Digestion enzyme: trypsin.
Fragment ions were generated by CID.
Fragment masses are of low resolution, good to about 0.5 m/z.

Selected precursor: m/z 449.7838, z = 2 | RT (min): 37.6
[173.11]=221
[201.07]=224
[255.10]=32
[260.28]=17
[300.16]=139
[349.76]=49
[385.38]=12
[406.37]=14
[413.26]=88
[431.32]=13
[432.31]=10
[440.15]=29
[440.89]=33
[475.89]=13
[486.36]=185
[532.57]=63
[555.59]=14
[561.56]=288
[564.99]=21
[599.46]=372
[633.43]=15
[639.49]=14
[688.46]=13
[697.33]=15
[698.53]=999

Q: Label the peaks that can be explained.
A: 173.11 a2 | 201.07 b2 | 260.28 y2 | 300.16 b3 | 349.76 y6++ | 413.26 b4 | 440.89 prec-H2O++ | 486.36 y4 | 599.46 y5 | 698.53 y6

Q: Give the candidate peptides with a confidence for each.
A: SLVLPELK, 99%

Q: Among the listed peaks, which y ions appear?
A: y2, y4, y5 and y6.

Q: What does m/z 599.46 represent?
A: m/z 599.46 is identified as y5, representing the last 5 residues (LPELK), charge 1+.

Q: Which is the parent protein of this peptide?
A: Glyceraldehyde-3-phosphate dehydrogenase 1 (gapA, P09124), residues 217 to 224.

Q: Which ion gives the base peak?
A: Ion: y6. m/z: 698.53. Corresponds to the last 6 residues (VLPELK), charge 1+.